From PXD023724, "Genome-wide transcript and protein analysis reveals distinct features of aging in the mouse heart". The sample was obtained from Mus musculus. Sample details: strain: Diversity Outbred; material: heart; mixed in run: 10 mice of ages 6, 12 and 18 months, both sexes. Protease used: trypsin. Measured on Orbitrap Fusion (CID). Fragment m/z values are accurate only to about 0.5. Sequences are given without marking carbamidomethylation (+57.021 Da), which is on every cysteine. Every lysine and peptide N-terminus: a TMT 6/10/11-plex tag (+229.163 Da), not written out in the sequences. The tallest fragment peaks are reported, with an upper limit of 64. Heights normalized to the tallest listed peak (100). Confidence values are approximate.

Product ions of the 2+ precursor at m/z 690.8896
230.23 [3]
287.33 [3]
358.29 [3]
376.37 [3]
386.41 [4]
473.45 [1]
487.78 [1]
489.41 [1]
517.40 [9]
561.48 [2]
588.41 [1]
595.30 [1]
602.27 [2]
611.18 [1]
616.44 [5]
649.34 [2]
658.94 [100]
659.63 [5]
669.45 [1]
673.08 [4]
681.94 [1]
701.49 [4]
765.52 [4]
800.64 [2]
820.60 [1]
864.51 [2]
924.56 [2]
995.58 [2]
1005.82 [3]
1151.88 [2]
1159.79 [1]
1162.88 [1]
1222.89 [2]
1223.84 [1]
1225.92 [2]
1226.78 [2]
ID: GVMVGM[+15.9949]GQK
Assignment confidence: firm
Theoretical neutral mass: 1379.7671 Da
Error: -1.8 ppm
Bonds covered: 6 of 8
Specificity: one end was not made by the enzyme
Annotation:
230.23 [3] ?
287.33 [3] b1
358.29 [3] ?
376.37 [3] y1
386.41 [4] b2
473.45 [1] ?
487.78 [1] ?
489.41 [1] a3
517.40 [9] b3
561.48 [2] y3
588.41 [1] ?
595.30 [1] ?
602.27 [2] ?
611.18 [1] ?
616.44 [5] b4
649.34 [2] ?
658.94 [100] ?
659.63 [5] ?
669.45 [1] ?
673.08 [4] ?
681.94 [1] ?
701.49 [4] ?
765.52 [4] y5
800.64 [2] ?
820.60 [1] ?
864.51 [2] ?
924.56 [2] ?
995.58 [2] y7
1005.82 [3] ?
1151.88 [2] ?
1159.79 [1] ?
1162.88 [1] ?
1222.89 [2] ?
1223.84 [1] ?
1225.92 [2] ?
1226.78 [2] ?